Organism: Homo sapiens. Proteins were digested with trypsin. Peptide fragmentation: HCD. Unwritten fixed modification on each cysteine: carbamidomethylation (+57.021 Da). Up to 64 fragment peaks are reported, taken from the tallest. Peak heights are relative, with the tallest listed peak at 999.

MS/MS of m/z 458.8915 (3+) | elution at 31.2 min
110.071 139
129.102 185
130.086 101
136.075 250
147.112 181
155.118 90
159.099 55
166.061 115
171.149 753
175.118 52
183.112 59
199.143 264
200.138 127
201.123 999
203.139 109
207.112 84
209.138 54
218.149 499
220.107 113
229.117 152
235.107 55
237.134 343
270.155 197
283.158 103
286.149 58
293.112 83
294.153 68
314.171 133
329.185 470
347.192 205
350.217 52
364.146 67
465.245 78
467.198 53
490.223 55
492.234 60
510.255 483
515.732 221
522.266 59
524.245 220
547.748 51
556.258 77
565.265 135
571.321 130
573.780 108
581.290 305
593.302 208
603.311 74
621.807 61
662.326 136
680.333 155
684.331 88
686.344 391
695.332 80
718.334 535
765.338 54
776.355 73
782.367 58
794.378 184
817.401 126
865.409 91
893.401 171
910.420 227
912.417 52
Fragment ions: 201.123 (a2), 218.149 (y2), 510.255 (y4), 329.185 (y3-H2O), 237.134 (internal VH), 581.290 (y5), 136.075 (Imm-Y), 910.420 (y9), 515.732 (y10-NH3^2+), 524.245 (y10^2+), 593.302 (b6), 347.192 (y3), 129.102 (y1-H2O), 794.378 (b8), 147.112 (y1), 893.401 (y9-NH3), 680.333 (b7), 229.117 (b2), 110.071 (Imm-H), 662.326 (b7-H2O), 565.265 (y11-NH3^2+), 200.138 (y2-H2O), 573.780 (y11^2+), 130.086 (y1-NH3), 865.409 (b9), 207.112 (internal AY-CO), 293.112 (internal YE), 695.332 (y6), 465.245 (b4), 294.153 (internal VHG), 364.146 (internal AYE), 621.807 (y12-NH3^2+), 522.266 (b5), 782.367 (y7), 235.107 (internal AY), 765.338 (y7-NH3), 209.138 (internal VH-CO), 350.217 (internal IVH)
First choice: N[+0.9840]IVHGASNAYEAK (prob. 99%)
PTMs: deamidation on N1 | Formula: C59H91N17O21 | Calculated monoisotopic mass: 1373.6575 Da | Source protein: Thioredoxin domain-containing protein 3 (NME8, Q8N427) | Organism: Homo sapiens | Measured neutral mass: 1373.653 Da | Order taken from the database: N1-I2